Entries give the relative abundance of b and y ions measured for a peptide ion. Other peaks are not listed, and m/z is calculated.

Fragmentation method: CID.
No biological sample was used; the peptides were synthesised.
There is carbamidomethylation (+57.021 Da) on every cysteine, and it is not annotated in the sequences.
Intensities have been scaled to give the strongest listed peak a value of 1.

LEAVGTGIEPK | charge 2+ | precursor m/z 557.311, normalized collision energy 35
> 243.134,"0.395" [b_2]
> 244.166,"0.151" [y_2]
> 272.160,"0.001" [y_5++]
> 314.171,"0.278" [b_3]
> 351.195,"0.001" [y_7++]
> 373.208,"0.109" [y_3]
> 400.729,"0.002" [y_8++]
> 413.239,"0.280" [b_4]
> 436.248,"0.046" [y_9++]
> 470.261,"0.044" [b_5]
> 486.292,"0.021" [y_4]
> 500.769,"0.022" [y_10++]
> 543.314,"0.151" [y_5]
> 571.309,"0.033" [b_6]
> 628.330,"0.016" [b_7]
> 644.361,"0.113" [y_6]
> 701.383,"0.926" [y_7]
> 741.414,"0.108" [b_8]
> 800.451,"0.294" [y_8]
> 870.457,"0.190" [b_9]
> 871.488,"1.000" [y_9]
> 967.509,"0.006" [b_10]
> 1000.531,"0.025" [y_10]

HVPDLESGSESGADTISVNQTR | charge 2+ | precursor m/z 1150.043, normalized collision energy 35
> 449.214,"0.034" [b_4]
> 518.268,"0.092" [y_4]
> 562.298,"0.008" [b_5]
> 581.297,"0.009" [y_11++]
> 598.265,"0.006" [b_12++]
> 617.337,"0.057" [y_5]
> 689.334,"0.007" [y_13++]
> 691.297,"0.062" [b_14++]
> 691.341,"0.062" [b_6]
> 704.369,"0.240" [y_6]
> 761.361,"0.030" [y_15++]
> 778.373,"0.022" [b_7]
> 817.453,"0.037" [y_7]
> 835.394,"0.012" [b_8]
> 869.398,"0.028" [y_17++]
> 891.413,"0.020" [b_18++]
> 918.500,"0.253" [y_8]
> 922.427,"0.023" [b_9]
> 925.940,"0.046" [y_18++]
> 948.435,"0.013" [b_19++]
> 983.453,"0.010" [y_19++]
> 1031.980,"1.000" [y_20++]
> 1033.527,"0.072" [y_9]
> 1051.469,"0.068" [b_10]
> 1081.514,"0.086" [y_21++]
> 1104.564,"0.081" [y_10]
> 1138.501,"0.029" [b_11]
> 1161.586,"0.141" [y_11]
> 1195.523,"0.008" [b_12]
> 1248.618,"0.161" [y_12]
> 1266.560,"0.069" [b_13]
> 1377.661,"0.075" [y_13]
> 1381.587,"0.126" [b_14]
> 1464.693,"0.058" [y_14]
> 1482.634,"0.021" [b_15]
> 1521.714,"0.071" [y_15]
> 1595.718,"0.097" [b_16]
> 1608.746,"0.123" [y_16]
> 1682.750,"0.009" [b_17]
> 1737.789,"0.049" [y_17]
> 1781.819,"0.028" [b_18]
> 1850.873,"0.062" [y_18]
> 1895.862,"0.007" [b_19]
> 1965.900,"0.011" [y_19]

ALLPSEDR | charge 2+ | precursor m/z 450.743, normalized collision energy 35
> 175.119,"0.005" [y_1]
> 185.128,"0.206" [b_2]
> 290.146,"0.006" [y_2]
> 298.213,"0.432" [b_3]
> 302.140,"0.083" [y_5++]
> 358.682,"0.364" [y_6++]
> 395.265,"0.006" [b_4]
> 415.224,"0.005" [y_7++]
> 419.188,"0.005" [y_3]
> 482.297,"0.004" [b_5]
> 506.221,"0.013" [y_4]
> 603.273,"1.000" [y_5]
> 611.340,"0.006" [b_6]
> 716.357,"0.229" [y_6]
> 726.367,"0.002" [b_7]

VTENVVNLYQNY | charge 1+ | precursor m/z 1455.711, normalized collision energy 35
> 424.183,"0.040" [y_3]
> 444.209,"0.045" [b_4]
> 543.277,"0.104" [b_5]
> 587.246,"0.149" [y_4]
> 642.346,"0.093" [b_6]
> 700.330,"0.085" [y_5]
> 756.389,"0.178" [b_7]
> 814.373,"0.682" [y_6]
> 869.473,"0.891" [b_8]
> 913.441,"0.181" [y_7]
> 1012.510,"0.050" [y_8]
> 1032.536,"1.000" [b_9]
> 1126.553,"0.324" [y_9]
> 1160.595,"0.742" [b_10]
> 1255.595,"0.075" [y_10]
> 1274.638,"0.885" [b_11]
> 1356.643,"0.058" [y_11]